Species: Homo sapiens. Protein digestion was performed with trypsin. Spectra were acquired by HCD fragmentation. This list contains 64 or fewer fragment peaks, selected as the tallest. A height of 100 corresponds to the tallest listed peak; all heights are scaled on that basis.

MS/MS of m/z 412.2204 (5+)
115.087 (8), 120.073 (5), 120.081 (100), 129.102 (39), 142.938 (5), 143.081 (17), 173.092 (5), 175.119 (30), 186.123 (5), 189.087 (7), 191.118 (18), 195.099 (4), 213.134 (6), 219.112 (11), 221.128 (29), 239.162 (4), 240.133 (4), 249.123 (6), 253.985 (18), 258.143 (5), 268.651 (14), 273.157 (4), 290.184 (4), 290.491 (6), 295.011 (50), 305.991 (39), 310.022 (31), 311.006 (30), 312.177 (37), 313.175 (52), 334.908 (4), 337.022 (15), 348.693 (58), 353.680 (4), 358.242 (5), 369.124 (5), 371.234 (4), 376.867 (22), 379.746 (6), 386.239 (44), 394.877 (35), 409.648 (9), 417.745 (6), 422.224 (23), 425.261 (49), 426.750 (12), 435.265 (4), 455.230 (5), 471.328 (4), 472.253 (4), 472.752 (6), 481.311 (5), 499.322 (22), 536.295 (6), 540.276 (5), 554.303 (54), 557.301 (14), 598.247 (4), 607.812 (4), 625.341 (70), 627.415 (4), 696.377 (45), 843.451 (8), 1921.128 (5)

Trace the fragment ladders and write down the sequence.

For the precursor at m/z 412.2204 in charge state 5+, the neutral mass is 2056.066 Da.

Series: y; read from: C-terminus; start: water plus a proton (19.018):
y1 175.119: +156.101 = R
y2 312.177: +137.058 = H
y3 425.261: +113.084 = L/I
y4 554.303: +129.042 = E
y5 625.341: +71.038 = A
y6 696.377: +71.036 = A
y7 843.451: +147.074 = F
MH+ exceeds the last y ion by 1213.62, corresponding to a gap (residues unknown)

b ladder from the N-terminus, baseline proton = 1.007:
b2 186.123: +185.116 = a gap, perhaps G + K
b3 273.157: +87.034 = S
b4 386.239: +113.082 = L/I
b5 499.322: +113.083 = L/I
b6 627.415: +128.093 = K

b 627.415 plus y 843.451 differs from the neutral mass plus two protons by 587.21 = a gap (residues unknown)

Partial sequence: [185.116 Da]SLLK[587.21 Da]FAAELHR. Read L as L or I.

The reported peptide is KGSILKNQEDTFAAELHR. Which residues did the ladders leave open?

- KG: calculated 185.116, observed 185.116
- NQEDT: calculated 587.219, observed 587.21
Its calculated mass is 2056.070 Da, and the precursor gives 2056.066.

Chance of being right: 99%
Annotated peaks: 120.081 imm F, 625.341 y5, 348.693 y6 2+, 554.303 y4, 313.175 y5 2+, 425.261 y3, 696.377 y6, 386.239 b4, 312.177 y2, 175.119 y1, 221.128 int. TF-CO, 422.224 y7 2+, 499.322 b5, 191.118 int. FA-CO, 143.081 int. AA, 557.301 b10 2+, 268.651 y4-H2O 2+, 426.750 b8-NH3 2+, 219.112 int. FA, 115.087 int. AA-CO, 843.451 y7, 536.295 y4-H2O, 472.752 y8 2+, 249.123 int. TF, 213.134 y3 2+, 358.242 a4, 258.143 int. GSI, 481.311 b5-H2O, 186.123 b2, 435.265 b8 2+, 240.133 int. GSI-H2O, 273.157 b3, 627.415 b6, 471.328 a5, 371.234 b7 2+